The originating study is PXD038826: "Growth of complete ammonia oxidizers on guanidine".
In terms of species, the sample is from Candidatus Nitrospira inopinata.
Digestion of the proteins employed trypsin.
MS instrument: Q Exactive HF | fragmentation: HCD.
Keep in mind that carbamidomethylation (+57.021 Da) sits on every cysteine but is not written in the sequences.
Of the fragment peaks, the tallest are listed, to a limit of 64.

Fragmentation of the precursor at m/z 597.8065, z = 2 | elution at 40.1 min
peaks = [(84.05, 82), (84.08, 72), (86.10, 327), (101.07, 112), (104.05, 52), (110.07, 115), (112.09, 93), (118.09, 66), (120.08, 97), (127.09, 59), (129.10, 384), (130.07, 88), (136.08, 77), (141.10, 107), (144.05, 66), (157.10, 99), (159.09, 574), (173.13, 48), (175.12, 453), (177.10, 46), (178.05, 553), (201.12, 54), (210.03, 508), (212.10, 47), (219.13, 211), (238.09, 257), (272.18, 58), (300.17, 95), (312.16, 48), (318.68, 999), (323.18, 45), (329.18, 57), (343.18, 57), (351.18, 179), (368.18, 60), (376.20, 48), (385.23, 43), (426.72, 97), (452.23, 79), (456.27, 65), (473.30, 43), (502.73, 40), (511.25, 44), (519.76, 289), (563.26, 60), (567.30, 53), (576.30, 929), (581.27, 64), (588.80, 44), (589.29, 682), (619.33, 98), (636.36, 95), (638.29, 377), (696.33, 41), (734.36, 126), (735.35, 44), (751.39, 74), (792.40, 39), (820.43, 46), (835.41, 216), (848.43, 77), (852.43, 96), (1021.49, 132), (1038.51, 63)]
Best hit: (+43.01)-IWTDYAARR
Certainty: strong, 85%
Mods: carbamylation on the N-terminus
Formula: C53H79N17O15
Calculated monoisotopic mass: 1193.5942 Da
Precursor error: +3.6 ppm
Explained intensity: 51%
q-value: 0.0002
From protein: YncE family protein (NITINOP_0139, A0A0S4KS31)
Observed mass: 1193.598 Da
Matched peaks: 318.68 = y5++ | 589.29 = prec-NH3++ | 159.09 = W immonium | 175.12 = y1+ | 129.10 = a1+ | 86.10 = L/I immonium | 519.76 = y8++ | 835.41 = y7-NH3+ | 1021.49 = y8-NH3+ | 734.36 = y6-NH3+ | 157.10 = b1+ | 619.33 = y5-NH3+ | 426.72 = y7++ | 852.43 = y7+ | 636.36 = y5+ | 112.09 = R-NH3 immonium | 136.08 = Y immonium | 751.39 = y6+ | 456.27 = y4-NH3+ | 1038.51 = y8+ | 343.18 = b2+ | 376.20 = y6++ | 588.80 = prec-H2O++ | 511.25 = y8-NH3++ | 385.23 = y3-NH3+ | 473.30 = y4+